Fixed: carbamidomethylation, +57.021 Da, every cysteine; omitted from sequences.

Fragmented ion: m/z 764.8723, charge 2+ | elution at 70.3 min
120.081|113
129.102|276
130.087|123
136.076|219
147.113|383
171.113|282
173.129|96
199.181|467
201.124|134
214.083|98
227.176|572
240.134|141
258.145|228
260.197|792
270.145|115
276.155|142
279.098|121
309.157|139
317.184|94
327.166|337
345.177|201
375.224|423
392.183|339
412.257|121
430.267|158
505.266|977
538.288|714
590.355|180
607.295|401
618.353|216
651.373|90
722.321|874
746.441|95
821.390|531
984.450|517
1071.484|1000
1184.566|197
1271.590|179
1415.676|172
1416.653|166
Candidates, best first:
1. IGSSLSYVN(+0.98)TTEEK (0.99)
Modifications: deamidation on N9; Mass error: -0.3 ppm; Bond coverage: 10 of 13; Protein: Ubiquitin carboxyl-terminal hydrolase 32 (USP32, Q8NFA0); Residues: 447-460; Observed mass: 1527.730 Da; Order not fixed by the main ion series: I1-G2, T10-E12
Assignments: y1-H2O (129.102), y1-NH3 (130.087), imm(Y) (136.076), y1 (147.113), b2 (171.113), internal-SL-CO (173.129), internal-SL (201.124), b3-H2O (240.134), b3 (258.145), y2 (276.155), a4 (317.184), b4-H2O (327.166), b4 (345.177), y5 (607.295), y6 (722.321), y7 (821.390), y8 (984.450), y9 (1071.484), y10 (1184.566)

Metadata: The sample comes from Homo sapiens. Recorded for this sample: strain: MCF7; material: cell line. Peptides were generated by digestion with trypsin. The data were collected using HCD fragmentation.